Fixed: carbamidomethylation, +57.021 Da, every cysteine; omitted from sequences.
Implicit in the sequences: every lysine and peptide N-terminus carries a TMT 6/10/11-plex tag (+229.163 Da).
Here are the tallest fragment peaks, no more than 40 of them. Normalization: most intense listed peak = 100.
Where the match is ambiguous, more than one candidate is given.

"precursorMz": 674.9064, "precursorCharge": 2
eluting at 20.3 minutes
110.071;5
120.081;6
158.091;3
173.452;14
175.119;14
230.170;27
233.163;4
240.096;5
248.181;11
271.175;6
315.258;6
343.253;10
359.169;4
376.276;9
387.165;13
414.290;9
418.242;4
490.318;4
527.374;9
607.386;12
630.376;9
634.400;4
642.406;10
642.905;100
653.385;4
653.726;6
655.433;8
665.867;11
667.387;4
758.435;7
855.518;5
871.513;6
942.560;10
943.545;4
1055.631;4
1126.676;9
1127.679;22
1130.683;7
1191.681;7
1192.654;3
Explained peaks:
ion	m/z
y1+ +K	376.276
y2+ +N	490.318
b1+ +L	343.253
b2+ +A	414.290
b3+ +L	527.374
b4+ +Q	655.433
y4-CH4SO+	630.376
y5-CH4SO+	758.435
y6-CH4SO+	871.513
y7-CH4SO+	942.560
a1+	315.258
parent-CH4SO++	642.905
cleaved tag	230.170
Interpretation: LALQGM(+15.99)NK (highly likely)
Modified residues: oxidation on M6; Intensity explained: 52%; Measured neutral mass: 1347.798 Da

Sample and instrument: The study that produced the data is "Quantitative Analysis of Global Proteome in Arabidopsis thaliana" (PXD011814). Species of origin: Arabidopsis thaliana. Conditions of this sample: material: seedling. The sample was digested using trypsin. Recorded with HCD fragmentation (instrument: Q Exactive).